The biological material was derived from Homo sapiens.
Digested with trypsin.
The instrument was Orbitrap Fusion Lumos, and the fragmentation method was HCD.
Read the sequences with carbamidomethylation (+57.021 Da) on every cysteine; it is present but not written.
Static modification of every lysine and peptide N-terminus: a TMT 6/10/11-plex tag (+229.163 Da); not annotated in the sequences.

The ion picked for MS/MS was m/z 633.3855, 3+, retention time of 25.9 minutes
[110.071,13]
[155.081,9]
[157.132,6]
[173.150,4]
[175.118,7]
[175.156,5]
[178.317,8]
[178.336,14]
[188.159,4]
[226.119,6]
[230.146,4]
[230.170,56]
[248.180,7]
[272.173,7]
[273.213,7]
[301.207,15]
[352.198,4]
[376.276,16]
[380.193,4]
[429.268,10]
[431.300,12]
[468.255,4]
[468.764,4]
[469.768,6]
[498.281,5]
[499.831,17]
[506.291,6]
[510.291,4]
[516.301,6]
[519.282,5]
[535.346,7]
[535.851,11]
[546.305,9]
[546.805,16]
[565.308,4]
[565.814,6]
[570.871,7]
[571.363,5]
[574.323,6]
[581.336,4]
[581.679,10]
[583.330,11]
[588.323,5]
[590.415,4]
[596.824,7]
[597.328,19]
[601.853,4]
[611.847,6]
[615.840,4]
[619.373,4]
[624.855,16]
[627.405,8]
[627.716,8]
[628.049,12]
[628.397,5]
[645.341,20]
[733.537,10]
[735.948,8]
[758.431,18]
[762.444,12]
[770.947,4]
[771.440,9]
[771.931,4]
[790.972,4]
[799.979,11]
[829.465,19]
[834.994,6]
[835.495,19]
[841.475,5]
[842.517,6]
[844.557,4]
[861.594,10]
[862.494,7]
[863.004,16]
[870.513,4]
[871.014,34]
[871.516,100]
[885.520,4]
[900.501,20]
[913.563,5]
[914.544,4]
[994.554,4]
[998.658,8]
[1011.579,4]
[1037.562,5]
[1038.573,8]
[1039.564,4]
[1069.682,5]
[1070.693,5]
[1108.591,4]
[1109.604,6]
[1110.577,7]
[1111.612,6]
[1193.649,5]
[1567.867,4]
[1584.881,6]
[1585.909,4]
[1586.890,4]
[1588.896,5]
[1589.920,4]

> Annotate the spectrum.
376.276,y1
733.537,y2
861.594,y3
431.300,y3 2+
998.658,y4
499.831,y4 2+
1069.682,y5
535.346,y5 2+
570.871,y6 2+
627.405,y7 2+
301.207,b1
429.268,b2
516.301,b3
645.341,b4
758.431,b5
829.465,b6
900.501,b7
1037.562,b8
519.282,b8 2+
844.557,y3-NH3
790.972,y10-NH3 2+
498.281,b3-H2O
273.213,a1
627.716,p-NH3 3+
110.071,imm H
230.170,cleaved tag
628.049,p-NH3 3+ iso1
1070.693,y5 iso1

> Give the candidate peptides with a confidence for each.
AQSELAAHQKK
Reliability: 99%

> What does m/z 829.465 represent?
The signal at m/z 829.465 corresponds to b6, namely the first 6 residues (AQSELA), charge 1+.

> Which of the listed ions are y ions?
y1, y2, y3, y4, y5, y6 and y7.

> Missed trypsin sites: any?
1 missed: after K10.

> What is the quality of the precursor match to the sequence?
By calculation the m/z is 633.3857, which means an error of -0.4 ppm.